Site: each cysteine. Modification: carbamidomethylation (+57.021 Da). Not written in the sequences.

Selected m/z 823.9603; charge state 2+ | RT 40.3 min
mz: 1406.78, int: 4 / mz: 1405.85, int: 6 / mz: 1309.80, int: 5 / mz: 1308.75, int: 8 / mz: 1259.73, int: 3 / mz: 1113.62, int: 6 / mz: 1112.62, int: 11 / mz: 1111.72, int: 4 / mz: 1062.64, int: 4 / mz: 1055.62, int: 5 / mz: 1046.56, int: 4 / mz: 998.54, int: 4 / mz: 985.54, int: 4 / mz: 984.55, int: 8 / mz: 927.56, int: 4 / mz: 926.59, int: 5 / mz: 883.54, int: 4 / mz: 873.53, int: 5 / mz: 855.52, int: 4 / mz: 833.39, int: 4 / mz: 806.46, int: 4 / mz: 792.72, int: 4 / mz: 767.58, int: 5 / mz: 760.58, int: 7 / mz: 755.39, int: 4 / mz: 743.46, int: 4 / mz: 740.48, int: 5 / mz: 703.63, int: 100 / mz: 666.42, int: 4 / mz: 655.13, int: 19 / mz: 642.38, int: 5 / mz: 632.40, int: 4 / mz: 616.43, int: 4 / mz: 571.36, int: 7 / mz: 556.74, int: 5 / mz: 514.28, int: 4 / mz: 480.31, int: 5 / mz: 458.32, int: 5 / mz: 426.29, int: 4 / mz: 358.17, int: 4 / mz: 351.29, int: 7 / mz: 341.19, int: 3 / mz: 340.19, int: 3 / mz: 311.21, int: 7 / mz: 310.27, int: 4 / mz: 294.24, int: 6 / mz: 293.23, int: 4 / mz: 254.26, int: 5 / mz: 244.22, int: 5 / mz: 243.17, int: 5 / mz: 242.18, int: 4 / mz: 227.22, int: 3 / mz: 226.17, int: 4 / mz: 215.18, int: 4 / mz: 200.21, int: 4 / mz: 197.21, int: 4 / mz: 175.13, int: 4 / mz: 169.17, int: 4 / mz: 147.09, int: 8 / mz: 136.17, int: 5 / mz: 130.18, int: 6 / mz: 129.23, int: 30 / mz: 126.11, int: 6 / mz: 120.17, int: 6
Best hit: IKPPVKEDFIEGFK
Estimated confidence: 0.99
Chemical formula: C79H123N17O21; Precursor mass error: -1.2 ppm; Backbone bonds with an ion: 11 of 13; Species: Exaiptasia diaphana; Measured neutral mass: 1645.906 Da
Labelled peaks: y12^2+ 703.63, y1-18 129.23, y11^2+ 655.13, y9 1112.62, y8 984.55, y11 1308.75, y1 147.09, a3 311.21, y3 351.29, y12 1405.85, y2 294.24, imm. F 120.17, y9 isotope 1113.62, y11 isotope 1309.80, y6 740.48, y4 480.31, y13^2+ 767.58, y8 isotope 985.54, y7 855.52, b2 242.18, y12 isotope 1406.78

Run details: Sampled organism(s): Exaiptasia diaphana. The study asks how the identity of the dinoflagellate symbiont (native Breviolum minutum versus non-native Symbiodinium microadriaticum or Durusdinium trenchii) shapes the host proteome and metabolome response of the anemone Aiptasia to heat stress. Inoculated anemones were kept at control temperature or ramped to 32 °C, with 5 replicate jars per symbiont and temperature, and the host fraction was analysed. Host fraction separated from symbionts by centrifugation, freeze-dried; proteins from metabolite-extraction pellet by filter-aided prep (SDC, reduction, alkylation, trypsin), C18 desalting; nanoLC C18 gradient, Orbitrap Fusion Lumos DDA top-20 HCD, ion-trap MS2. Sample conditions: material: host tissue fraction (symbionts removed). The enzyme used for digestion was trypsin. Tandem mass spectra were obtained on Orbitrap Fusion Lumos by means of HCD fragmentation. Fragments were measured at unit resolution, so match them within 0.5 m/z.